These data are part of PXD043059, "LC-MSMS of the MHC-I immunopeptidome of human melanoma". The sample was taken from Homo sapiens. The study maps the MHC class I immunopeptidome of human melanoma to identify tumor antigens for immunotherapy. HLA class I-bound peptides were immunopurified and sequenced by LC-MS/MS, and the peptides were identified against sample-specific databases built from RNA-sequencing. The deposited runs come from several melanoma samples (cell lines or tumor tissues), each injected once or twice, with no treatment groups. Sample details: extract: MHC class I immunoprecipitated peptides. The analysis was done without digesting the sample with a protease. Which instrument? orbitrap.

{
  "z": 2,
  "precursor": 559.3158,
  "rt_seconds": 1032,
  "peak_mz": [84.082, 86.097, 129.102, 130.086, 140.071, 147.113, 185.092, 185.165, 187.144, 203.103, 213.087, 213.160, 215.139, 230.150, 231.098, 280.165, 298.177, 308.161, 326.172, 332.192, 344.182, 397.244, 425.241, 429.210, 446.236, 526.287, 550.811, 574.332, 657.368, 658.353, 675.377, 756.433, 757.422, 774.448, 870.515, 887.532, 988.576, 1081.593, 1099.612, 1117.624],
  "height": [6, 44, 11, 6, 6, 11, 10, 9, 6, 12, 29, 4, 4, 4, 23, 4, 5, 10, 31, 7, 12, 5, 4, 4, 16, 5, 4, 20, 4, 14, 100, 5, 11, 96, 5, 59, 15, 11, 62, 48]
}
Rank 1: ETIVTKNGQK [99%]
Formula: C47H84N14O17; Monoisotopic mass: 1116.6139 Da; Precursor error: +2.8 ppm; Explained intensity: 84%; Bonds covered: 8 of 9; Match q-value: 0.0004; Protein match: Tumor suppressor candidate 2 (TUSC2, O75896); Residues whose order the peaks leave open: G8-Q9
Labelled peaks:
mz,ion
84.082,imm. K-NH3
86.097,imm. L/I
129.102,y1-H2O
130.086,y1-NH3
147.113,y1
185.165,internal-IV-CO
187.144,internal-TI-CO
203.103,a2
213.087,b2-H2O
213.160,internal-IV
215.139,internal-TI
230.150,internal-TK
231.098,b2
326.172,b3-H2O
332.192,y3
344.182,b3
425.241,b4-H2O
429.210,y4-NH3
446.236,y4
526.287,b5-H2O
574.332,y5
657.368,y6-H2O
658.353,y6-NH3
675.377,y6
756.433,y7-H2O
757.422,y7-NH3
774.448,y7
887.532,y8
988.576,y9
1117.624,p